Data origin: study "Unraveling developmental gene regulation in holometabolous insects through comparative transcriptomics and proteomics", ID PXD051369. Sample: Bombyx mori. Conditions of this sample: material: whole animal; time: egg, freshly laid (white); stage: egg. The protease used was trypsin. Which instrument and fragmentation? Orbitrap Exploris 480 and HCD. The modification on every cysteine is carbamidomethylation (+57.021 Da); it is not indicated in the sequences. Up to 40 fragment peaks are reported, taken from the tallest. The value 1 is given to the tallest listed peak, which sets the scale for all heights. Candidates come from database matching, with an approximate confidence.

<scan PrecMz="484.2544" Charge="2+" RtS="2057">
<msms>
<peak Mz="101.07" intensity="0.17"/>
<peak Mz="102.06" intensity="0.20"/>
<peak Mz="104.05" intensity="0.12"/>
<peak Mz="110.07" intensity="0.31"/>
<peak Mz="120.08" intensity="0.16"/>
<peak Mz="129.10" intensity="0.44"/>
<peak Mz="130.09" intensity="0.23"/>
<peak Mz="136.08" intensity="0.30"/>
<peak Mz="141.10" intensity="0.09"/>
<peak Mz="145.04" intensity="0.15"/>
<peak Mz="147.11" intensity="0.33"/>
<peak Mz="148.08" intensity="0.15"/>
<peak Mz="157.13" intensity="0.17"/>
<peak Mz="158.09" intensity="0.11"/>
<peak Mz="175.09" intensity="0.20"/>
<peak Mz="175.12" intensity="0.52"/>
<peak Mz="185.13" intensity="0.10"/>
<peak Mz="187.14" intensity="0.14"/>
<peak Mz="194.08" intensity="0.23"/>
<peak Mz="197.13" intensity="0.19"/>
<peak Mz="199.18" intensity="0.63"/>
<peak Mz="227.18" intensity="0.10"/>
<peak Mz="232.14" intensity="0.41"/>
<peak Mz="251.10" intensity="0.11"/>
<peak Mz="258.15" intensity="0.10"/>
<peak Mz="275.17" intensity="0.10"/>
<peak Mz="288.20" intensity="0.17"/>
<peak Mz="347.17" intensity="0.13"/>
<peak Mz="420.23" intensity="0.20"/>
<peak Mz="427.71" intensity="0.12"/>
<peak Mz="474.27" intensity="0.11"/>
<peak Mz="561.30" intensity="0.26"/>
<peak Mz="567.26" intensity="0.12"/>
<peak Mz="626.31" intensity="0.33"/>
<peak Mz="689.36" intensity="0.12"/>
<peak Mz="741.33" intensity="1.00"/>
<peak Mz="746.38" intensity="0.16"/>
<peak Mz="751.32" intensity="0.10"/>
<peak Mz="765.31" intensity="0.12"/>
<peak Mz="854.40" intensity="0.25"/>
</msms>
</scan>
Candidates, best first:
1. LIDYCKR (probable)
PTMs: only the fixed ones
Formula: C42H70N12O12S
Monoisotopic mass: 966.4957 Da
Share of listed intensity explained: 35%
Bonds covered: 4 of 6
Protein: NADP-dependent oxidoreductase domain-containing protein (A0A8R2M1B2)
Organism: Bombyx mori
Stretches of unproven order: Y4-K6
Peak assignments:
| m/z | ion |
|---|---|
| 136.08 | imm Y |
| 158.09 | y1-NH3 |
| 175.12 | y1 |
| 199.18 | a2 |
| 227.18 | b2 |
| 427.71 | y6^2+ |
| 626.31 | y4 |
| 741.33 | y5 |